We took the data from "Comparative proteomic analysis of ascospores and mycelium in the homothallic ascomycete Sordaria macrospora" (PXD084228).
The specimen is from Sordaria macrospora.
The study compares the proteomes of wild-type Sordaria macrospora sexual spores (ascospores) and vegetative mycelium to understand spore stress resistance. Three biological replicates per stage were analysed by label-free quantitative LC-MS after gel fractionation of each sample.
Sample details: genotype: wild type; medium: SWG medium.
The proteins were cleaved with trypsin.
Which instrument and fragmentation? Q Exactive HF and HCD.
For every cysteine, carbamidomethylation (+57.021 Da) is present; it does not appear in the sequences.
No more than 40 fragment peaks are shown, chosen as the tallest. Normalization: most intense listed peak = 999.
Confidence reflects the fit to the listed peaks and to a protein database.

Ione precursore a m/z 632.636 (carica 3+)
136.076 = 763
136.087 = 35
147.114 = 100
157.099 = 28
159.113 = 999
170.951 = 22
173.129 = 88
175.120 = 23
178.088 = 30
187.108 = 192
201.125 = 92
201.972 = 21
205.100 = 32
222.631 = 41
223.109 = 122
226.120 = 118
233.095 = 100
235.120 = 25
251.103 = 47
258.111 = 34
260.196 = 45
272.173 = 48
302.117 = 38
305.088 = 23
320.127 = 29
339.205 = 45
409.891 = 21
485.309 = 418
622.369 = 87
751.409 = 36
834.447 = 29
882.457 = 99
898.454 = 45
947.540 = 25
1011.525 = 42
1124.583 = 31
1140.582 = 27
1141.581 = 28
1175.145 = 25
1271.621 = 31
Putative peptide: SVYSSTMELM[Oxidation]EHPQIK
Est. probability: 0.80
Other candidates: SVYSSTM[Oxidation]ELMEHPQIK (prob. 0.15)
Protein: ATP citrate synthase (acl1, A0A8S8ZNB4)
Residues: 137-152
Taxon: Sordaria macrospora
Neutral mass: 1894.886 Da
What each peak is, taking the likeliest candidate:
y1 147.114
y2 260.196
y4 485.309
y5 622.369
y6 751.409
y7 898.454
y8 1011.525
y9 1140.582
y10 1271.621
b2 187.108
y7-CH4SO 834.447
y8-CH4SO 947.540
a2 159.113
internal TM-CO 205.100
internal YS-CO 223.109
internal PQ 226.120
internal TM 233.095
internal HP 235.120
internal YS 251.103
internal STM-H2O 302.117
internal STM 320.127
internal PQI 339.205
imm. Y 136.076
y9 13C 1141.581